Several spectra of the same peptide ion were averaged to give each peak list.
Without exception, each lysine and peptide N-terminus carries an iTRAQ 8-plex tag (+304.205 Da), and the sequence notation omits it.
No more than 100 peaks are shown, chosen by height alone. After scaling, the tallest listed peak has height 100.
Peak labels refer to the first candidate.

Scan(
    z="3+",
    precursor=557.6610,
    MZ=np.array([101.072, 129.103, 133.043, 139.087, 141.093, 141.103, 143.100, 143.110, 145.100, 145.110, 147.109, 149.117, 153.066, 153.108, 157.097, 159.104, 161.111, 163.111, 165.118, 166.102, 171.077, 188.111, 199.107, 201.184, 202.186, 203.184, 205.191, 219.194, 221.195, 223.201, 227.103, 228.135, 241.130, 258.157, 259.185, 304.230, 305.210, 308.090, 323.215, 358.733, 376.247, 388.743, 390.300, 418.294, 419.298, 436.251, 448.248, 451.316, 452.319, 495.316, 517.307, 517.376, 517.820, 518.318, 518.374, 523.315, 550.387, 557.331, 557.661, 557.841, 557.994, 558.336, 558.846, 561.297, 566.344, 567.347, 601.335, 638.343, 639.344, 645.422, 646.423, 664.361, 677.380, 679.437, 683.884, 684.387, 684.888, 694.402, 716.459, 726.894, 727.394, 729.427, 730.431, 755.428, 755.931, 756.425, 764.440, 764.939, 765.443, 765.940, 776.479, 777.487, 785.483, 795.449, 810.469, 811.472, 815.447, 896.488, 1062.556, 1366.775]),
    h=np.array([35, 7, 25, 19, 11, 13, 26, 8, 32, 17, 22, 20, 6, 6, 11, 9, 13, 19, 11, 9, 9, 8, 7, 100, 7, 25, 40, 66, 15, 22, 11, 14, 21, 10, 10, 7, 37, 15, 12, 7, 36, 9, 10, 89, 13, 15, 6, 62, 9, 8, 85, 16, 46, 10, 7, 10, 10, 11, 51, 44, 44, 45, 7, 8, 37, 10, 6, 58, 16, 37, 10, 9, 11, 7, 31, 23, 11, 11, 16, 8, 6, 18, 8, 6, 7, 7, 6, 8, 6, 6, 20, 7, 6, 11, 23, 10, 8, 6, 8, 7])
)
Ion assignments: [(451.316, "y1 +K"), (550.387, "y2 +V"), (776.479, "y4 +PE"), (388.743, "y4^2+"), (376.247, "b1 +A"), (523.315, "b2 +F"), (638.343, "b3 +D"), (448.248, "b5^2+ +TR"), (561.297, "b7^2+ +PE"), (495.316, "a2"), (557.661, "p^3+"), (305.210, "cleaved tag"), (452.319, "y1 isotope"), (557.994, "p^3+ isotope"), (558.336, "p^3+ 2nd isotope"), (639.344, "b3 isotope"), (777.487, "y4 isotope")]
Proposed peptide: AFDTRPEVK [99%]
Chemical formula: C61[13C]14H123N19[15N]2O21
Matched intensity: 23%
Cleavages seen: 6 of 8
From protein: NAD(P) transhydrogenase subunit alpha (pntA, P07001)
Protein positions: 193-201
Organism: Escherichia coli
Order not fixed by the main ion series: T4-R5, P6-E7

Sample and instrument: Material from Escherichia coli was analysed. Ion dissociation was performed by HCD.